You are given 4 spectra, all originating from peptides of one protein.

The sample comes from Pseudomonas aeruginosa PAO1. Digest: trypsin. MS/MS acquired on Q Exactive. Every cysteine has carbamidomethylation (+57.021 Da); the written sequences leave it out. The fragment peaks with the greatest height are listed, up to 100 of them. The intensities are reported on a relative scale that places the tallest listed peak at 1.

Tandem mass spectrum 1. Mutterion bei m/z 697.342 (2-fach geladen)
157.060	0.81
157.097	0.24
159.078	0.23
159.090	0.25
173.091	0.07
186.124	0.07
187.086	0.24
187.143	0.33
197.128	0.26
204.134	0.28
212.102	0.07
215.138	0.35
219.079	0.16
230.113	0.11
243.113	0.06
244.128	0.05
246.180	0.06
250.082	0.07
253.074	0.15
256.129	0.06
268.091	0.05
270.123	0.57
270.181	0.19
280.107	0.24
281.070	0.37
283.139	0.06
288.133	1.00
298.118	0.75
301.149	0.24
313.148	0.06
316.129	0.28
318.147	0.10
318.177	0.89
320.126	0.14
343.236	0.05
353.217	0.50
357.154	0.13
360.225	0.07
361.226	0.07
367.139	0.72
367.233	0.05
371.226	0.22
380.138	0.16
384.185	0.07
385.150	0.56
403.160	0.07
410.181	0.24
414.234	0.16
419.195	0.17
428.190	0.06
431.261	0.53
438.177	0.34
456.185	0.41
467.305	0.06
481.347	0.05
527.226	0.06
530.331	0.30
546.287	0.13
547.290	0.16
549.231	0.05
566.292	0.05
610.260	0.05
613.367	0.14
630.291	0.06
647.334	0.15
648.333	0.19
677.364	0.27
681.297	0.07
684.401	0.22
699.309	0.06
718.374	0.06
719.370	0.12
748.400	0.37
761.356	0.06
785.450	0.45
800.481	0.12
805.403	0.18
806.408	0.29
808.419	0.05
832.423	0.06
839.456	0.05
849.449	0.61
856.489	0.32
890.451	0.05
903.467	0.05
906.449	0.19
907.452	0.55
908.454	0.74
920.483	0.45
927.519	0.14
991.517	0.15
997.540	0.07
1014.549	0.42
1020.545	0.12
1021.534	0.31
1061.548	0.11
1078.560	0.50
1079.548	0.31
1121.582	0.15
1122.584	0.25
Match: EWSAATAM(+15.99)VINGK - confident, 99%
Matched peaks: 159.090 immonium W; 186.124 y2-H2O; 204.134 y2; 212.102 internal SAA-H2O; 230.113 internal SAA; 244.128 internal AAT; 288.133 a2; 298.118 b2-H2O; 301.149 y3-NH3; 316.129 b2; 318.147 internal AM(+15.99)V; 318.177 y3; 320.126 internal TAM(+15.99); 385.150 b3-H2O; 403.160 b3; 414.234 y4-NH3; 419.195 internal TAM(+15.99)V; 431.261 y4; 456.185 b4-H2O; 527.226 b5-H2O; 530.331 y5; 613.367 y6-CH4SO; 677.364 y6; 684.401 y7-CH4SO; 699.309 b7-H2O; 748.400 y7; 785.450 y8-CH4SO; 832.423 y8-NH3; 849.449 y8; 856.489 y9-CH4SO; 903.467 y9-NH3; 920.483 y9; 927.519 y10-CH4SO; 991.517 y10; 1014.549 y11-CH4SO; 1078.560 y11

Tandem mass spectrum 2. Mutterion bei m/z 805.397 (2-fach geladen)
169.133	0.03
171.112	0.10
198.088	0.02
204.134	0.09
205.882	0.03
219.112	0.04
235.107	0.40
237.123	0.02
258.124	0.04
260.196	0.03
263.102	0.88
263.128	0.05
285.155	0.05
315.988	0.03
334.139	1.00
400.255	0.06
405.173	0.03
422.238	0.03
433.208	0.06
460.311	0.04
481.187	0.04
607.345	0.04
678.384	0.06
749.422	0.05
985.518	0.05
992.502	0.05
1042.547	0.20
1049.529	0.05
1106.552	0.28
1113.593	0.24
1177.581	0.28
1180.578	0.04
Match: DFAVAGGGGEAAM(+15.99)TVLK - confident, 99%
Matched peaks: 171.112 internal AV; 219.112 internal FA; 235.107 a2; 260.196 y2; 263.102 b2; 285.155 internal VAGG; 334.139 b3; 433.208 b4; 460.311 y4; 607.345 y5; 678.384 y6; 749.422 y7; 992.502 y10; 1042.547 y12-CH4SO; 1049.529 y11; 1106.552 y12; 1113.593 y13-CH4SO; 1177.581 y13

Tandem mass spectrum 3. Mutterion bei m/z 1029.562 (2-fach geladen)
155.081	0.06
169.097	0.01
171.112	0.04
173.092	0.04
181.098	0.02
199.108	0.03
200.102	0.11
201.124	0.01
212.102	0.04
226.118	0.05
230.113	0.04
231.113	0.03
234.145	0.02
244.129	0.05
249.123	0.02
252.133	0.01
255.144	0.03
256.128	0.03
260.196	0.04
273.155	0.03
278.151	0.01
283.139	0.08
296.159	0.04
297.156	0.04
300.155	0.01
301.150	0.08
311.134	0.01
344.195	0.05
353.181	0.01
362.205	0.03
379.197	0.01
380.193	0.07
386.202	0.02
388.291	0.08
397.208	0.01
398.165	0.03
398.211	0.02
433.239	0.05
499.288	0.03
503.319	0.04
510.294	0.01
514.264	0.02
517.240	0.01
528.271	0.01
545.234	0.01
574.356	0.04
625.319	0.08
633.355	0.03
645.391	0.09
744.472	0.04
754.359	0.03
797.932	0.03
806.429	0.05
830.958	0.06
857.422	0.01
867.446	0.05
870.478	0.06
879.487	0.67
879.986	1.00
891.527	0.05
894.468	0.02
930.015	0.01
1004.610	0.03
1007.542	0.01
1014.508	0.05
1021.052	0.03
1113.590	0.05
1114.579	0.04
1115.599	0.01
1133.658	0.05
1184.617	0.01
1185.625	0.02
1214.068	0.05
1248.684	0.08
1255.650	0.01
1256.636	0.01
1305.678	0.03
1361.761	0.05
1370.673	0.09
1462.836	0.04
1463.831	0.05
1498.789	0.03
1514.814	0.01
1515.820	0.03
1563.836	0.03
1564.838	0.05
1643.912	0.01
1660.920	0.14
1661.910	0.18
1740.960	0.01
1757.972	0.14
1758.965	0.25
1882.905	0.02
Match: AGATPPTTLDELFVAADKLK - confident, 99%
Matched peaks: 200.102 b3; 212.102 internal GAT-H2O; 230.113 internal GAT; 260.196 y2; 273.155 a4; 278.151 internal TPP-H2O; 283.139 b4-H2O; 296.159 internal TPP; 300.155 internal PTT; 301.150 b4; 380.193 b5-H2O; 386.202 internal AADK; 388.291 y3; 397.208 internal TPPT; 398.211 b5; 503.319 y4; 510.294 internal PPTTL; 574.356 y5; 625.319 internal PPTTLD; 645.391 y6; 744.472 y7; 830.958 y15++; 870.478 y16-H2O++; 879.487 y16++; 879.986 y16++ isotope; 891.527 y8; 930.015 y17++; 1004.610 y9; 1021.052 precursor-NH3++; 1133.658 y10; 1248.684 y11; 1361.761 y12; 1462.836 y13; 1463.831 y13 isotope; 1563.836 y14; 1564.838 y14 isotope; 1643.912 y15-NH3; 1660.920 y15; 1661.910 y15 isotope; 1740.960 y16-NH3; 1757.972 y16; 1758.965 y16 isotope

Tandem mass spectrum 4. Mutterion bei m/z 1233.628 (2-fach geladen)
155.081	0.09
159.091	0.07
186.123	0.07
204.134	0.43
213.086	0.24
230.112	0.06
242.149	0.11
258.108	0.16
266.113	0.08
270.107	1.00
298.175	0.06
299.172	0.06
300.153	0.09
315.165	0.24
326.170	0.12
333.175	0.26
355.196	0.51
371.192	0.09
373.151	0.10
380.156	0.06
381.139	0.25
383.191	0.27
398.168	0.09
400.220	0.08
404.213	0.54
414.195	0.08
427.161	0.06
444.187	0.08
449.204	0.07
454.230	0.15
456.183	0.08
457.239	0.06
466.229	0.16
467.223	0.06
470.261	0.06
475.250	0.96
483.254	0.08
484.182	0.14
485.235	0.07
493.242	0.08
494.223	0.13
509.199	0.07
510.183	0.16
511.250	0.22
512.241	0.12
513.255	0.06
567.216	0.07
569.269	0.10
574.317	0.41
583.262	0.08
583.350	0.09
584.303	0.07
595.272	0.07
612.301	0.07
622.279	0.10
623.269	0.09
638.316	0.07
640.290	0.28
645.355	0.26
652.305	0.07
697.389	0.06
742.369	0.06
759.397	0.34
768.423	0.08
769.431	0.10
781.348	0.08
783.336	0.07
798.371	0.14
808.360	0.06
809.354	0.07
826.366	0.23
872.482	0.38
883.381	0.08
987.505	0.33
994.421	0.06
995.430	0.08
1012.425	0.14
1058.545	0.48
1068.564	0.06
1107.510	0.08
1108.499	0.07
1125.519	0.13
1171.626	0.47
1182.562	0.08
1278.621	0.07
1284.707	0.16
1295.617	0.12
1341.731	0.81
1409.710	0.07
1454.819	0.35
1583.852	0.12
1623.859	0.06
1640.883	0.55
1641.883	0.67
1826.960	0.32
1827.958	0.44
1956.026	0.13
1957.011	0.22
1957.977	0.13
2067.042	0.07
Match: GPDIQEWGELGLLADLNAVAAEGK - confident, 99%
Matched peaks: 155.081 b2; 159.091 immonium W; 186.123 y2-H2O; 204.134 y2; 213.086 internal PD; 230.112 internal QE-CO; 242.149 internal IQ; 258.108 internal QE; 270.107 b3; 299.172 internal LNA; 300.153 internal GEL; 315.165 y3-H2O; 326.170 internal PDI; 333.175 y3; 355.196 a4; 371.192 internal IQE; 373.151 internal EWG; 383.191 b4; 404.213 y4; 414.195 internal ADLN; 444.187 internal QEW; 454.230 internal PDIQ; 457.239 y5-H2O; 475.250 y5; 483.254 a5; 493.242 b5-H2O; 494.223 b5-NH3; 511.250 b5; 574.317 y6; 612.301 a6; 622.279 b6-H2O; 623.269 b6-NH3; 640.290 b6; 645.355 y7; 742.369 y8-NH3; 759.397 y8; 798.371 a7; 808.360 b7-H2O; 826.366 b7; 872.482 y9; 883.381 b8; 987.505 y10; 994.421 b9-H2O; 1012.425 b9; 1058.545 y11; 1107.510 b10-H2O; 1108.499 b10-NH3; 1125.519 b10; 1171.626 y12; 1284.707 y13; 1295.617 b12; 1341.731 y14; 1454.819 y15; 1583.852 y16; 1623.859 y17-NH3; 1640.883 y17; 1641.883 y17 isotope; 1826.960 y18; 1827.958 y18 isotope; 2067.042 y20-NH3

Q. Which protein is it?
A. Probable sugar-binding periplasmic protein (PA3190, Q9HZ48).

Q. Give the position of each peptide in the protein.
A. DFAVAGGGGEAAMTVLK (59-75), GPDIQEWGELGLLADLNAVAAEGK (91-114), AGATPPTTLDELFVAADKLK (156-175), EWSAATAMVINGK (247-259).

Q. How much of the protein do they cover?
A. Coverage = 74/420 residues = 18%.